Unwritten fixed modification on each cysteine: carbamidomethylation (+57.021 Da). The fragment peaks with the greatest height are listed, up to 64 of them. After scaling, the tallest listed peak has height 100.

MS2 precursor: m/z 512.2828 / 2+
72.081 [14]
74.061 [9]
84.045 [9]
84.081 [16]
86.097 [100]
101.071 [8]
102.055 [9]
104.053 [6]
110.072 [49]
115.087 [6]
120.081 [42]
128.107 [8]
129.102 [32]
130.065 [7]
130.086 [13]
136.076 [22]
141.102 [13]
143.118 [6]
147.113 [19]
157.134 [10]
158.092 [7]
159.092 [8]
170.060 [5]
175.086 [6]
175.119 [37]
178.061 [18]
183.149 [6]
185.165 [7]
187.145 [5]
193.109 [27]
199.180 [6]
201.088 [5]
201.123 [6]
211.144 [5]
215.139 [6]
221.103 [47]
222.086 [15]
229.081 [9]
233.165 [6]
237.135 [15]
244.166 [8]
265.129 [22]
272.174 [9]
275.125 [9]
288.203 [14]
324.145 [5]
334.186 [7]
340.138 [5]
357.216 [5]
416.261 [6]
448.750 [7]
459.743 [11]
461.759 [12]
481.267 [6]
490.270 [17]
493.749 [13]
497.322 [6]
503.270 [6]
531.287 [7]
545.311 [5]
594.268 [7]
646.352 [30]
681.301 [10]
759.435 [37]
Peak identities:
175.119  y(1)+ +R
416.261  y(3)+ +LQ
646.352  y(5)+ +TE
759.435  y(6)+ +L
448.750  y(7)++ +H
265.129  b(2)+ +(+26)-TH
158.092  y(1)-NH3+
237.135  a(2)+
74.061  imm T
84.045  imm E-H2O
86.097  imm L/I
101.071  imm Q
102.055  imm E
110.072  imm H
ID: (+26)-THLTELQR (leaning, 70%)

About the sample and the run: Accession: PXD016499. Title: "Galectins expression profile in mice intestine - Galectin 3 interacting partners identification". Species of origin: Mus musculus. Recorded for this sample: strain: C57BL/6; material: jejunum enterocytes. The protease used was trypsin. Tandem mass spectra were obtained by HCD.